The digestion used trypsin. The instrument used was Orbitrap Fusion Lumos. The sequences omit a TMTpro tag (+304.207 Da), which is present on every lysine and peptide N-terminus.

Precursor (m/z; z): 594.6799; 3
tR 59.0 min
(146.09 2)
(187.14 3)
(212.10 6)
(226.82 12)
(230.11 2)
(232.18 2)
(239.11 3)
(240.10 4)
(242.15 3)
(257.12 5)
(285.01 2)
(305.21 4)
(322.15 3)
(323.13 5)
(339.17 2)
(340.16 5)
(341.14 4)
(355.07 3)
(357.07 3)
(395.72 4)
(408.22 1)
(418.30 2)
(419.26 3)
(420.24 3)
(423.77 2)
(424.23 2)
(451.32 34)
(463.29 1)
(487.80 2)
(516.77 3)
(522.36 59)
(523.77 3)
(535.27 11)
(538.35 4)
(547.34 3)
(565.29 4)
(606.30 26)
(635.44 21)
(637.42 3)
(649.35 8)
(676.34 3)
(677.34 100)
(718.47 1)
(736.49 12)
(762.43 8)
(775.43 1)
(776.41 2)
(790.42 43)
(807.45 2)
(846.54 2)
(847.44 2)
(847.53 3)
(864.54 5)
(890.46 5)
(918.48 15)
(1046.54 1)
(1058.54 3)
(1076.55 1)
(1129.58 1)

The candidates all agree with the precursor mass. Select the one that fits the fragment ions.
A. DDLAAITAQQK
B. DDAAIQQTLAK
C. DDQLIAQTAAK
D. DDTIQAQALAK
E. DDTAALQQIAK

Choose B, DDAAIQQTLAK.

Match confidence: 99%
Fragment ions:
- int(QT-H2O), 212.10
- int(QT), 230.11
- int(IQ), 242.15
- int(QQ), 257.12
- whole tag, 305.21
- b1, 420.24
- y5-H2O++, 423.77
- y1, 451.32
- y6-H2O++, 487.80
- y2, 522.36
- b2, 535.27
- b3, 606.30
- y3, 635.44
- a4, 649.35
- b4, 677.34
- y4-H2O, 718.47
- y4, 736.49
- a5, 762.43
- b5, 790.42
- y5-H2O, 846.54
- y5-NH3, 847.53
- y5, 864.54
- b6, 918.48
- b7, 1046.54
- b8-H2O, 1129.58